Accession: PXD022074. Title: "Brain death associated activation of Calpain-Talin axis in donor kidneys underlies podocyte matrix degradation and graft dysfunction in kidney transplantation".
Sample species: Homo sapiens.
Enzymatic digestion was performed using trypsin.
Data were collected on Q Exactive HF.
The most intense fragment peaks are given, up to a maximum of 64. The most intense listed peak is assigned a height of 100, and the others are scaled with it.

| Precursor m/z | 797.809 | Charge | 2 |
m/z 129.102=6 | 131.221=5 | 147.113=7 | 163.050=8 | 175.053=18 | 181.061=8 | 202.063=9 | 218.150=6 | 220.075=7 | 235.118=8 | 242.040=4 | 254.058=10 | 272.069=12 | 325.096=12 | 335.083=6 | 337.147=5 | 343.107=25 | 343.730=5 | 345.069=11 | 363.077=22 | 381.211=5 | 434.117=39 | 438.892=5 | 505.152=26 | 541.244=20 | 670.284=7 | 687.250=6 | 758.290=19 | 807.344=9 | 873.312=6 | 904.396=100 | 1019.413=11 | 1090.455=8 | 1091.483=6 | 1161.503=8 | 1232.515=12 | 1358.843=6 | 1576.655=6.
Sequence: (ac)-C(cam)C(cam)AAADPHEC(cam)YAK (confidence 0.90)
Monoisotopic mass: 1593.6010 Da; Explained intensity: 72%; Protein match: Albumin (ALB, P02768); Protein positions: 384-396; Protein's organism: Homo sapiens
Marked peaks: {"y1-H2O+": 129.102, "y1+": 147.113, "a1+": 175.053, "y2+": 218.150, "int PH": 235.118, "a2+": 335.083, "b2-H2O+": 345.069, "b2+": 363.077, "y3+": 381.211, "b3+": 434.117, "b4+": 505.152, "y4+": 541.244, "y5+": 670.284, "int PHEC(cam)Y": 687.250, "int PHEC(cam)YA": 758.290, "y6+": 807.344, "y7+": 904.396, "y8+": 1019.413, "y9+": 1090.455, "y10+": 1161.503, "y11+": 1232.515}